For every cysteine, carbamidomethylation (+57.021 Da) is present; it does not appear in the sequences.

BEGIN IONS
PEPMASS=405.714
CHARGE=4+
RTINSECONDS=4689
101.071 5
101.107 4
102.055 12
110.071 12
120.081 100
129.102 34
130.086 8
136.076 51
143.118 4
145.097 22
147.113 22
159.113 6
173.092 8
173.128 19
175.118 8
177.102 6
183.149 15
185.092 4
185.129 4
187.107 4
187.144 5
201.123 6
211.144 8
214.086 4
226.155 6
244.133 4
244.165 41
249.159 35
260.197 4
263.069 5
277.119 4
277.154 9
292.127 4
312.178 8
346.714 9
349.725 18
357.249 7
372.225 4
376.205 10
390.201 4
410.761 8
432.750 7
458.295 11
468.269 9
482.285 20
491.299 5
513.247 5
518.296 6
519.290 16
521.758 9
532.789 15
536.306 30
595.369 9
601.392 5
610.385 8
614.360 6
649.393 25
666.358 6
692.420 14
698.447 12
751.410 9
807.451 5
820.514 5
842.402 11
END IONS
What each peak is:
y1 +R: 175.118
y2 +H: 312.178
y4 +GI: 482.285
y5 +L: 595.369
y6 +P: 692.420
y6++: 346.714
y7 +D: 807.451
b4: 372.225
b5 +F: 519.290
b6 +F: 666.358
b9++ +M[Oxidation]DP: 513.247
b2-NH3: 211.144
a1: 101.107
a5: 491.299
H immonium: 110.071
F immonium: 120.081
Best match: KVSGFFM[Oxidation]DPLGIHR
Confidence in the match: confident, 99%
Modified residues: oxidation on M7 | Formula: C74H114N20O19S | Matched intensity: 29% | Cleavages seen: 9 of 13 | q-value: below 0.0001

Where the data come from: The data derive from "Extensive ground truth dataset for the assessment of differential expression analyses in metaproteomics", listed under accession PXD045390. Digestion: trypsin. MS2 spectra: HCD, acquired on Orbitrap Exploris 480.